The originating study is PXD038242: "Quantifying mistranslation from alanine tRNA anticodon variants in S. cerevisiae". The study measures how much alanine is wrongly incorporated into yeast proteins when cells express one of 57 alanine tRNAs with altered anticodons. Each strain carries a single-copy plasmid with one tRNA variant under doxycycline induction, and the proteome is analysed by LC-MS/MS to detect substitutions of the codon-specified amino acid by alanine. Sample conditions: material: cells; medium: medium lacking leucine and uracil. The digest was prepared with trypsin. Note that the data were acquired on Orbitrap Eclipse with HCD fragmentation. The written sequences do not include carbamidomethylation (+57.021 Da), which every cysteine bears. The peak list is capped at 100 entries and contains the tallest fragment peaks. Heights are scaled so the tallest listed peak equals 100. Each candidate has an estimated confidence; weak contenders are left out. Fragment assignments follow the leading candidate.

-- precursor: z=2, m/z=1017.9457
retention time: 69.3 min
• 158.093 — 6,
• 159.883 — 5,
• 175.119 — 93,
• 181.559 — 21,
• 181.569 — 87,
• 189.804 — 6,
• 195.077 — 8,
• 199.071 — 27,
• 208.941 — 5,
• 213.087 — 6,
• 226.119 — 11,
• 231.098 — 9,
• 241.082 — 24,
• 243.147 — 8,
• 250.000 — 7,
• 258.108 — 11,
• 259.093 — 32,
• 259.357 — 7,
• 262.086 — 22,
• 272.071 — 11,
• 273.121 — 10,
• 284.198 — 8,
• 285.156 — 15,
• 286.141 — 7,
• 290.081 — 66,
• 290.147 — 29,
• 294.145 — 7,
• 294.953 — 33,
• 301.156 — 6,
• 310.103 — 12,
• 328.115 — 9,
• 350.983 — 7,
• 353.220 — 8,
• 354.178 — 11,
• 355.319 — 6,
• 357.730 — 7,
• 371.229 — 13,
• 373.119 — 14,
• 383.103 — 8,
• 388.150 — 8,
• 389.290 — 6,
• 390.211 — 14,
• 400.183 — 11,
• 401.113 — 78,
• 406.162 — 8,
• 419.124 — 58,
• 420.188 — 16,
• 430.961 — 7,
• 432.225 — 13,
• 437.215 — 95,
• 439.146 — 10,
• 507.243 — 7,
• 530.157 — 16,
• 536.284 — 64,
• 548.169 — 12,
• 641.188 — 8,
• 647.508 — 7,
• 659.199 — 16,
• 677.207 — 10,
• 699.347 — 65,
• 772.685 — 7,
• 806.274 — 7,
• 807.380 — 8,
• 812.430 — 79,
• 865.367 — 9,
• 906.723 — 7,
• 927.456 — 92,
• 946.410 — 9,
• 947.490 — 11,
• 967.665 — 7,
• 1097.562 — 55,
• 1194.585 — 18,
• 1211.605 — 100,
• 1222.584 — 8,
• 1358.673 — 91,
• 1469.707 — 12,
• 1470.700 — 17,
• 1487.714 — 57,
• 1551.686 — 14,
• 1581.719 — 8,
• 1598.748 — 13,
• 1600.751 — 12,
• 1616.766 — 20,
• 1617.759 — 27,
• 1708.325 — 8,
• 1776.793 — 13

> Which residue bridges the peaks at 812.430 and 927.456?
Gap 115.026: aspartate (D), residue mass 115.027.

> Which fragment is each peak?
| m/z | ion |
|---|---|
| 175.12 | y1 |
| 290.15 | y2 |
| 437.22 | y3 |
| 536.28 | y4 |
| 699.35 | y5 |
| 812.43 | y6 |
| 927.46 | y7 |
| 1097.56 | y8 |
| 1211.61 | y9 |
| 1358.67 | y10 |
| 1487.71 | y11 |
| 1616.77 | y12 |
| 1776.79 | y13 |
| 259.09 | b2 |
| 419.12 | b3 |
| 548.17 | b4 |
| 677.21 | b5 |
| 158.09 | y1-NH3 |
| 273.12 | y2-NH3 |
| 420.19 | y3-NH3 |
| 1194.59 | y9-NH3 |
| 1469.71 | y11-H2O |
| 1470.70 | y11-NH3 |
| 1598.75 | y12-H2O |
| 241.08 | b2-H2O |
| 401.11 | b3-H2O |
| 530.16 | b4-H2O |
| 659.20 | b5-H2O |
| 806.27 | b6-H2O |
| 231.10 | a2 |
| 262.09 | internal EC-CO |
| 272.07 | internal EC-H2O |
| 285.16 | internal NK(ac) |
| 286.14 | internal K(ac)D |
| 290.08 | internal EC |
| 388.15 | internal EEF-H2O |
| 400.18 | internal NK(ac)D |
| 406.16 | internal EEF |
| 432.23 | internal FNK(ac) |
| 1617.76 | y12+i |

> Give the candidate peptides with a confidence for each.
EECEEFNK(ac)DLYVFDR (99%)

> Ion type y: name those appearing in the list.
y1, y2, y3, y4, y5, y6, y7, y8, y9, y10, y11, y12 and y13.

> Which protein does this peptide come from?
Large subunit GTPase 1 (LSG1, P53145), residues 514 to 528.

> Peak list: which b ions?
b2, b3, b4 and b5.